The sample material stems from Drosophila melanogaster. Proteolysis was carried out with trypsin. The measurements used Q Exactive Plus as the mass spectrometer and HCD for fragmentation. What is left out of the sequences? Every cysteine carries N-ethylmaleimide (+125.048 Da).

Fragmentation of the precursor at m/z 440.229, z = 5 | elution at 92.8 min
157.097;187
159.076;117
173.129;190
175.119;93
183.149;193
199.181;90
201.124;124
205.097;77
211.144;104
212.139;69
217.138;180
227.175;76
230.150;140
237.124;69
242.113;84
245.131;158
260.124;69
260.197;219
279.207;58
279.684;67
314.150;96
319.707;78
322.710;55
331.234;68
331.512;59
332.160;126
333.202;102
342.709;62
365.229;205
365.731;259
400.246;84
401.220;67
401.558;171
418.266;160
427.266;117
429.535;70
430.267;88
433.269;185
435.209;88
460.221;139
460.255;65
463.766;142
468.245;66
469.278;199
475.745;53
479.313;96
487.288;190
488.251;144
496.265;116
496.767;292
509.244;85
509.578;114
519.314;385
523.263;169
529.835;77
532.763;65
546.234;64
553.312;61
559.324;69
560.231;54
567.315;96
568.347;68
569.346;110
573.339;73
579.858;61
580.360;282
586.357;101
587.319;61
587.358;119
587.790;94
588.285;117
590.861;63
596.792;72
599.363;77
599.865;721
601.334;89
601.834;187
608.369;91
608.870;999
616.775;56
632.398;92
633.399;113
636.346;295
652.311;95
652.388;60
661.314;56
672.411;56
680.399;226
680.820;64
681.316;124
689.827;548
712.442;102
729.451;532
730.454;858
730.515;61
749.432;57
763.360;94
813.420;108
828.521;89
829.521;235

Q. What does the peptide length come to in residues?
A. 19 residues long.

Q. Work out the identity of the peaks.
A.
ion	m/z
y12++	689.83
y2	260.20
b4-NH3	469.28
y12+++	460.22
y12-NH3++	681.32
y10-NH3++	588.29
y13+++ iso1	509.58
y7	813.42
y11-H2O++	652.31
y10-H2O++	587.79
y13++	763.36
y13+++	509.24
b5	573.34
y10++	596.79
y9++	532.76
y12-H2O++	680.82
y11++	661.31
b6	672.41
y8++	475.75

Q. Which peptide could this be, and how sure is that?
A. IKPFSVFGEQNHSSNQHIK
Chance of being right: 99%
Also possible: none
Likely also present: VGTTKVPLTSALK, 3+, precursor 438.94. Ions: b2 157.10, y3 331.23, y4 418.27, b5 487.29, y5 519.31, b6 586.36, y6 632.40, y7 729.45, y8 828.52